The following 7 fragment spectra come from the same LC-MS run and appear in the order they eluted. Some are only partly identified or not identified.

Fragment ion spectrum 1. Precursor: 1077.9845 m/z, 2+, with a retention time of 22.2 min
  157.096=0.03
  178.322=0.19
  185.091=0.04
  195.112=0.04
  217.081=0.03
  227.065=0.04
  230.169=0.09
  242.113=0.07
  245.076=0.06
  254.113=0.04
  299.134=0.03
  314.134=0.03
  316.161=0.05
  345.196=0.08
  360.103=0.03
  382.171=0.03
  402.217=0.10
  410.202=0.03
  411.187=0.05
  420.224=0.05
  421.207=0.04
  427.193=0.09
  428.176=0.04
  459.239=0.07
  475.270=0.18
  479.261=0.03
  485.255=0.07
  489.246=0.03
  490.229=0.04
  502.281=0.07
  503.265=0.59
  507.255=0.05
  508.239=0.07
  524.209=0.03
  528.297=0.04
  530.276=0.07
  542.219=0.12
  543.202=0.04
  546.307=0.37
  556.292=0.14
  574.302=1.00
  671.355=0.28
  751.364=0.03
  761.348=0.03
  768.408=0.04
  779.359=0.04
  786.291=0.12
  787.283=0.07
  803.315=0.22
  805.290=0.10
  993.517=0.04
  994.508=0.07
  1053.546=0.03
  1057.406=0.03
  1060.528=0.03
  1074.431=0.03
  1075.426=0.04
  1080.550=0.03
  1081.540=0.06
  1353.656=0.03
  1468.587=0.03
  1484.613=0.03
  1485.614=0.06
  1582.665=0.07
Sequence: (tmt)-DGTAPPPQSPSSPGSGQDED
Probability correct: 90%
Other candidates: nothing close
Matched peaks:
157.096	internal-SP-CO
185.091	internal-SP
195.112	internal-PP
230.169	whole tag
242.113	internal-SPG
245.076	y2-H2O
299.134	internal-PGSG
345.196	b1
360.103	y3-H2O
402.217	b2
410.202	internal-PPQS
420.224	internal-PPPQ
427.193	internal-PGSGQ
475.270	a3
485.255	b3-H2O
503.265	b3
507.255	internal-PPPQS
542.219	internal-PGSGQD
546.307	a4
556.292	b4-H2O
574.302	b4
671.355	b5
768.408	b6
786.291	y8-H2O
993.517	b8
1057.406	y11-H2O
1080.550	b9
1484.613	y15
1485.614	y15 iso1

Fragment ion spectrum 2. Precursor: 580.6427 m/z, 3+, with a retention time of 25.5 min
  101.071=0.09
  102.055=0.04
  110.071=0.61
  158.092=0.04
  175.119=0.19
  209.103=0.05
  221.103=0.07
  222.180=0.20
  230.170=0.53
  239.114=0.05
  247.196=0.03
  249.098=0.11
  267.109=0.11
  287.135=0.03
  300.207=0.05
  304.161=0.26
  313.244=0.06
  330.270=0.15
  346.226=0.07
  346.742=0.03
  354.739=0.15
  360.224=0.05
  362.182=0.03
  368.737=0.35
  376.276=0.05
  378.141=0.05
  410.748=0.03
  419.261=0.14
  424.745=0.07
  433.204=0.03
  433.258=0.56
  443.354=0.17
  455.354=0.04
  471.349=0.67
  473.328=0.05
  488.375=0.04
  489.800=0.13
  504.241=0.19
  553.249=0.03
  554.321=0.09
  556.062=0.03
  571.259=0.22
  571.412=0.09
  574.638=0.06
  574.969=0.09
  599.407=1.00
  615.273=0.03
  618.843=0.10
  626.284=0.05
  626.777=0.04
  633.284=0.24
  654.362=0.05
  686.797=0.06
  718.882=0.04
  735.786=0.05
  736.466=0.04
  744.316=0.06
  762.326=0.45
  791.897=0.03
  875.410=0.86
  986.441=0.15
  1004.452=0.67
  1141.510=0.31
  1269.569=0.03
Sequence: K(tmt)IQHELEEAEER
Probability correct: 40%
Other candidates: K(tmt)LQHELEEAEER - 40%; (tmt)-KIQHELEEAEER - 20%
Matched peaks for the leading candidate:
101.071	immonium Q
102.055	immonium E
110.071	immonium H
158.092	y1-NH3
175.119	y1
230.170	whole tag
239.114	internal-HE-CO
249.098	internal-HE-H2O
267.109	internal-HE
287.135	y2-NH3
300.207	b3++
304.161	y2
330.270	a1
360.224	b4-NH3++
368.737	b4++
424.745	b5-NH3++
433.204	y3
433.258	b5++
443.354	a2
471.349	b2
489.800	b6++
504.241	y4
554.321	b7++
571.259	y9++
571.412	a3
574.638	precursor-H2O+++
574.969	precursor-NH3+++
599.407	b3
615.273	y5-H2O
618.843	b8++
626.284	y10-H2O++
626.777	y10-NH3++
633.284	y5
654.362	b9++
718.882	b10++
736.466	b4
744.316	y6-H2O
762.326	y6
875.410	y7
986.441	y8-H2O
1004.452	y8
1141.510	y9
1269.569	y10

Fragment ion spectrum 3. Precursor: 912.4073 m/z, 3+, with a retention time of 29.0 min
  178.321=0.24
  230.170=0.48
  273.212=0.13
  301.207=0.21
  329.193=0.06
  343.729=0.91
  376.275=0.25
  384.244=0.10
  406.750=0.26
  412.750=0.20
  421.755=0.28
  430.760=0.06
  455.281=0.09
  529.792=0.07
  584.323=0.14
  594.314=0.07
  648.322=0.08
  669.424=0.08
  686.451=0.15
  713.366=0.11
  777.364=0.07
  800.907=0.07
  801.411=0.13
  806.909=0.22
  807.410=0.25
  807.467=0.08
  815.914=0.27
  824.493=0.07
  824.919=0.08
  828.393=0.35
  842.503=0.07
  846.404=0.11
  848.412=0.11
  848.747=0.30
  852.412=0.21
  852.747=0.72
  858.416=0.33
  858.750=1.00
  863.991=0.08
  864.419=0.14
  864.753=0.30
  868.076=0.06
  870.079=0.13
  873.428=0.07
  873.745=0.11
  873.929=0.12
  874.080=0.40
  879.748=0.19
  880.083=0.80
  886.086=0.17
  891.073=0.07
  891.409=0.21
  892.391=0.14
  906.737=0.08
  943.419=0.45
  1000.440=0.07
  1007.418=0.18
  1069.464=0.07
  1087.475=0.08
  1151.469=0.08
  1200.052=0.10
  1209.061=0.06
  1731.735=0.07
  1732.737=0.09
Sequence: (tmt)-AM(ox)AEEDN(deam)GS(ph)IGEETDSSPGRK(tmt)
Probability correct: 75%
Other candidates: (tmt)-AM(ox)AEEDNGSIGEETDSS(ph)PGRK(tmt) via the M+1 peak - 10%
Matched peaks for the leading candidate:
230.170	whole tag
273.212	a1
301.207	b1
343.729	y4++
376.275	y1
384.244	b2-CH4SO
421.755	y6-H2O++
430.760	y6++
455.281	b3-CH4SO
529.792	y8-H2O++
584.323	b4-CH4SO
594.314	y9-H2O++
648.322	b4
669.424	y4-NH3
686.451	y4
713.366	b5-CH4SO
777.364	b5
815.914	y14-H3PO4++
828.393	b6-CH4SO
842.503	y6-H2O
873.428	y15-H3PO4++
873.929	y15-H3PO4++ iso1
879.748	precursor-H3PO4+++
891.073	precursor-CH4SO+++
892.391	b6
906.737	precursor-NH3+++
943.419	b7-CH4SO
1000.440	b8-CH4SO
1007.418	b7

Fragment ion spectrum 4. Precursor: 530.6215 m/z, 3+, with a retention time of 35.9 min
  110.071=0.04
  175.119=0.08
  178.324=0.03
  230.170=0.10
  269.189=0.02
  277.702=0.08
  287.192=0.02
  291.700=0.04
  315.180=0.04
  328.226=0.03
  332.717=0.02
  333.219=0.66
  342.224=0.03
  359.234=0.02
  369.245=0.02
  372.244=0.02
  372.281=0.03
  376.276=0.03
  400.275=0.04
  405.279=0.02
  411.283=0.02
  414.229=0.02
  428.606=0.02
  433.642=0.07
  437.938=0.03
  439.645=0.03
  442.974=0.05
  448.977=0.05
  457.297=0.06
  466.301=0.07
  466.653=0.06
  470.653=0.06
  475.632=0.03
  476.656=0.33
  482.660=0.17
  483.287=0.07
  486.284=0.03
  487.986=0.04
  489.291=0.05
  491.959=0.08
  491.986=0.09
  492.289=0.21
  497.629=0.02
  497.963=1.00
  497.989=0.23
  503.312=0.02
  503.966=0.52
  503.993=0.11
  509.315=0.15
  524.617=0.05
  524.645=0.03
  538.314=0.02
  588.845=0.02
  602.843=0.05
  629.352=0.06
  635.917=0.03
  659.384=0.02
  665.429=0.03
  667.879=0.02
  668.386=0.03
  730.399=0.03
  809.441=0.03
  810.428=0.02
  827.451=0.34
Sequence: (tmt)-RPVT(ph)PTHGFLR
Probability correct: 99%
Other candidates: nothing close
Matched peaks:
110.071	immonium H
175.119	y1
230.170	whole tag
291.700	b3++
315.180	y5++
333.219	b4-H3PO4++
414.229	y7++
466.301	b2-NH3
492.289	y4
497.963	precursor-H3PO4+++
524.617	precursor-H2O+++
602.843	b9-H3PO4++
629.352	y5
659.384	b10-H3PO4++
665.429	b4-H3PO4
730.399	y6
809.441	y7-H2O
810.428	y7-NH3
827.451	y7

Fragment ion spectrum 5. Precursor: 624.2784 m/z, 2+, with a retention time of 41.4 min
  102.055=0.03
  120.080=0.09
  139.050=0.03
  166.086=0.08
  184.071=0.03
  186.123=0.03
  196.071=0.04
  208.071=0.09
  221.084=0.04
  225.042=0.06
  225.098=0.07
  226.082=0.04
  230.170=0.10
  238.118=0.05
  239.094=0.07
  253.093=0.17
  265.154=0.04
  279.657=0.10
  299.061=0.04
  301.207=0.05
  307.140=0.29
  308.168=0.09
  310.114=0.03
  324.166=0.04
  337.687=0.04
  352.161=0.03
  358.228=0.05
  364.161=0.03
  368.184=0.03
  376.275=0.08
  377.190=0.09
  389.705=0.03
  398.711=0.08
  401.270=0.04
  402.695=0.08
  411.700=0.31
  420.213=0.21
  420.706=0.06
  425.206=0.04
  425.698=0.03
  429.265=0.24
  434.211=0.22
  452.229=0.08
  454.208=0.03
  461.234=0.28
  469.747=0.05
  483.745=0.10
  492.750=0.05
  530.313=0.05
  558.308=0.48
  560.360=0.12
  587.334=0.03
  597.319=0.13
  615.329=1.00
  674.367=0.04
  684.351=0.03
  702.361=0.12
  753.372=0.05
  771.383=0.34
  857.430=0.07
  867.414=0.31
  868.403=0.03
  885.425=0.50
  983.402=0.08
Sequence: (tmt)-AGAEGSS(ph)NVF
Probability correct: 98%
Other candidates: nothing close
Matched peaks:
102.055	immonium E
120.080	immonium F
166.086	y1
230.170	whole tag
265.154	y2
301.207	b1
358.228	b2
401.270	a3
429.265	b3
530.313	a4
558.308	b4
587.334	a5
597.319	b5-H2O
615.329	b5
674.367	a6
684.351	b6-H2O
702.361	b6
771.383	b7-H3PO4
885.425	b8-H3PO4
983.402	b8

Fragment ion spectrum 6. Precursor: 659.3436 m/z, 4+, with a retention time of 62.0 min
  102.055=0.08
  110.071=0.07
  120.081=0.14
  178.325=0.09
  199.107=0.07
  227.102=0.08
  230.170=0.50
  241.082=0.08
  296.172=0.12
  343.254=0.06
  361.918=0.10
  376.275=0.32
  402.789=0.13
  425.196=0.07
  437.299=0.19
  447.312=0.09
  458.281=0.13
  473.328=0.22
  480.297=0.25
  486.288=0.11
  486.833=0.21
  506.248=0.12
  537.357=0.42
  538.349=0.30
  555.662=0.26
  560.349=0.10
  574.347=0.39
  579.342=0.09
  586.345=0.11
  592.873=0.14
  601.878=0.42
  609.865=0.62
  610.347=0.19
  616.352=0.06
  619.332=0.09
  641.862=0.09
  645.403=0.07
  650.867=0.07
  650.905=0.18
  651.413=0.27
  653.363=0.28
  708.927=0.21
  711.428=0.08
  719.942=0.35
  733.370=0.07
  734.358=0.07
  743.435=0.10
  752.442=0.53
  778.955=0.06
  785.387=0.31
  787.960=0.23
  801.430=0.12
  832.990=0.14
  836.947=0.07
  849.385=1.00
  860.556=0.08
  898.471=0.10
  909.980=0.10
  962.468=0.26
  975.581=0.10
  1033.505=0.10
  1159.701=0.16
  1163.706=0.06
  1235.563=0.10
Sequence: (tmt)-M(ox)EIDDLASN(deam)VETVS(ph)K(tmt)AK(tmt)
Probability correct: 90%
Other candidates: nothing close
Matched peaks:
102.055	immonium E
230.170	whole tag
376.275	y1
402.789	y3++
437.299	y4-H3PO4++
447.312	y2
486.288	y4++
486.833	y5-H3PO4++
506.248	b2
537.357	y6-H3PO4++
586.345	y6++
601.878	y7-H3PO4++
619.332	b3
641.862	y7-H2O++
650.867	y7++
651.413	y8-H3PO4++
708.927	y9-H3PO4++
734.358	b4
752.442	y10-H3PO4++
785.387	b5-CH4SO
787.960	y11-H3PO4++
801.430	y10++
836.947	y11++
849.385	b5
898.471	b6-CH4SO
962.468	b6
1033.505	b7
1235.563	b9

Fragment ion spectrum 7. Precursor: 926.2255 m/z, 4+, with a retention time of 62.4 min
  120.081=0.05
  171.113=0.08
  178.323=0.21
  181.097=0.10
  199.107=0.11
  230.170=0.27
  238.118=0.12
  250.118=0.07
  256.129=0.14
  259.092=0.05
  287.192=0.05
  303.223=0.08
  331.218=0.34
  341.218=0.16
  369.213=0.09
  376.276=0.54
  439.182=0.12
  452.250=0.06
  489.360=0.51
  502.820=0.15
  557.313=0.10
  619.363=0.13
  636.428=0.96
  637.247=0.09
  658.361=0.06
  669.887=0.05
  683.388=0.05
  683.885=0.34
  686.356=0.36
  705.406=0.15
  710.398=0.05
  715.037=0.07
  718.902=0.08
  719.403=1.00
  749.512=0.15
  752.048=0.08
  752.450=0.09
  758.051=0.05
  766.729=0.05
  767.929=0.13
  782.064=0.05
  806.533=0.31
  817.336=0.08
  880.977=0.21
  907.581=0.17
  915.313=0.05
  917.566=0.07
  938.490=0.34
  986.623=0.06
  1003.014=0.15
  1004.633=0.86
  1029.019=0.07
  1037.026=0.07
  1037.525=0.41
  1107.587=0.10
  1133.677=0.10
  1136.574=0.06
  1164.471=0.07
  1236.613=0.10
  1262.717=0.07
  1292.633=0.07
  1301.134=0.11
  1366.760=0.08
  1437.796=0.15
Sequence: (tmt)-TPEEPPK(tmt)EAPPEDQS(ph)PTAEEPTGIFLK(tmt)
Probability correct: 95%
Other candidates: nothing close
Matched peaks:
120.081	immonium F
171.113	internal-GI
181.097	internal-PT-H2O
199.107	internal-PT
230.170	whole tag
238.118	internal-PTG-H2O
256.129	internal-PTG
259.092	internal-EE
303.223	a1
331.218	b1
369.213	internal-PTGI
376.276	y1
439.182	internal-PPED
489.360	y2
502.820	y7++
557.313	b3
619.363	b7++
636.428	y3
658.361	a4
683.885	b8++
686.356	b4
710.398	b9-H2O++
719.403	b9++
749.512	y4
752.450	internal-PPK(tmt)EA
767.929	b10++
806.533	y5
880.977	b12++
907.581	y6
938.490	b13++
986.623	y7-H2O
1004.633	y7
1037.026	b15-H3PO4++
1133.677	y8
1262.717	y9
1366.760	b8
1437.796	b9

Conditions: Species: Mus musculus. Conditions of this sample: strain: C57BL/6J; material: quadriceps muscle; extract: TiO2 phosphopeptide enrichment (acetyl-lysine flow-through); sex: female; mixed groups: young, aged, aged + Corylin, pooled reference. Proteins were cut into peptides with trypsin. Instrument for these spectra: Orbitrap Fusion Lumos.